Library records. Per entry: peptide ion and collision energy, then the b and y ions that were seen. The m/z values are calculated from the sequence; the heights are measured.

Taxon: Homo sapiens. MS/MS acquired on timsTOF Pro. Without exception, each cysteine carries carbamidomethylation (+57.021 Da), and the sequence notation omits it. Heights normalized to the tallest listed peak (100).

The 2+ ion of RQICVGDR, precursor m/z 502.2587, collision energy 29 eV
558.282	100	b4
606.266	42	y5
657.350	7	b5
714.372	58	b6
719.350	68	y6
829.398	55	b7
847.409	66	y7

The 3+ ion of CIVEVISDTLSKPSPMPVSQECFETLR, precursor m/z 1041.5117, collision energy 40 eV
274.122	51	b2
373.190	65	b3
502.233	62	b4
518.293	90	y4
601.301	79	b5
665.362	15	y5
683.327	67	y11++
714.385	68	b6
797.374	52	y13++
801.417	74	b7
889.416	64	y15++
916.444	47	b8
953.464	85	y16++
996.979	67	y17++
1017.492	20	b9
1053.522	44	y18++
1104.045	51	y19++
1161.559	90	y20++
1169.526	67	y9
1205.075	100	y21++
1217.608	57	b11
1261.617	62	y22++
1303.121	90	b23++
1367.642	10	b24++
1375.672	44	y24++
1474.708	65	b26++

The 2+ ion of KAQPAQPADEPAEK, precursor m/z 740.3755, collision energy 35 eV
328.198	62	b3
444.245	100	y4
496.288	48	b5
573.288	43	y5
624.346	87	b6
688.315	47	y6
856.405	42	y8
907.463	57	b9
1036.506	65	b10
1152.553	51	y11
1204.596	35	b12
1351.649	36	y13

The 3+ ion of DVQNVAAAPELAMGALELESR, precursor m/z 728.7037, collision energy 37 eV
343.161	28	b3
504.278	93	y4
556.273	49	b5
633.320	56	y5
698.347	100	b7
708.364	56	y13++
746.404	30	y6
769.384	20	b8
874.463	30	y8
995.479	31	b10
1076.541	29	y10

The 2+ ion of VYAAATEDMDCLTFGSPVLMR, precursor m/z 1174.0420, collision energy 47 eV
334.176	79	b3
419.243	79	y3
476.250	71	b5
518.312	68	y4
577.298	50	b6
615.365	61	y5
702.397	45	y6
706.341	38	b7
759.418	61	y7
906.487	68	y8
952.408	16	b9
1007.534	50	y9
1067.435	100	b10
1120.618	43	y10
1280.649	42	y11
1441.597	19	b13

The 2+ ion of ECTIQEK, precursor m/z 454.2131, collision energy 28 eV
276.155	84	y2
391.128	63	b3
404.214	61	y3
517.298	72	y4
618.346	90	y5
778.376	100	y6

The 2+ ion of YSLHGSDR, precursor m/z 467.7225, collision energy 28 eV
251.103	100	b2
377.178	76	y3
434.199	82	y4
571.258	81	y5
684.342	98	y6
771.374	76	y7

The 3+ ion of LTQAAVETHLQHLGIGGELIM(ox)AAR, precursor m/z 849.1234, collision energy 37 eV
414.235	56	b4
665.349	66	b12++
721.891	70	b13++
806.944	80	b15++
819.439	29	y7
876.461	27	y8
916.994	29	y17++
933.482	63	y9
981.515	63	y18++
1031.049	100	y19++
1046.566	56	y10
1102.086	16	y21++
1103.588	26	y11

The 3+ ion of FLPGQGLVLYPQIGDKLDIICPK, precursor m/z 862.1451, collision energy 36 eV
261.160	51	b2
404.196	42	y3
517.280	28	y4
579.813	69	y10++
600.314	38	b6
630.364	44	y5
636.355	56	y11++
745.391	53	y6
748.911	100	y13++
830.442	52	y14++
858.475	40	y7
886.984	36	y15++
936.519	52	y16++
993.061	37	y17++
1021.571	33	y18++
1085.601	39	y19++
1114.111	49	y20++
1158.619	27	y10
1162.638	41	y21++
1271.703	11	y11